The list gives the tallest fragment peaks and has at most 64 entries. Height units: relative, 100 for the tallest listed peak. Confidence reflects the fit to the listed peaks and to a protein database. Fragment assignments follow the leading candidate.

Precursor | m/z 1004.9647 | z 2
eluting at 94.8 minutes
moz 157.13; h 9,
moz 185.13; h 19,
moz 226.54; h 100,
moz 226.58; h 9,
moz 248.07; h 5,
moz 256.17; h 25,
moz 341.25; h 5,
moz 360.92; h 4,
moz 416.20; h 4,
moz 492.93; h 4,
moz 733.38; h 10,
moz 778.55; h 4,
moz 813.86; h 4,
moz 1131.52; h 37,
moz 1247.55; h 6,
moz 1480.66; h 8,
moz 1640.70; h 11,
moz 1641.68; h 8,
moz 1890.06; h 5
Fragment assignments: y5+ 733.38, y9+ 1131.52, y12+ +SFD 1480.66, y13+ +C(cam) 1640.70, b2+ +AI 185.13, b3+ +A 256.17, a2+ 157.13, int C(cam)S 248.07
Likeliest peptide: AIAIC(cam)SFDPEGDWWVSR
Estimated confidence: 0.90
Chemical formula: C91H129N23O27S | Calculated monoisotopic mass: 2007.9149 Da | Explained intensity: 45% | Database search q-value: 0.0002 | Neutral mass: 2007.915 Da

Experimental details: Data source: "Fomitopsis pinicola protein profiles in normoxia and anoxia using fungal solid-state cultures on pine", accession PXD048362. Organism(s): Fomitopsis pinicola. The digesting enzyme was trypsin. The mass spectrometer was Orbitrap Exploris 480.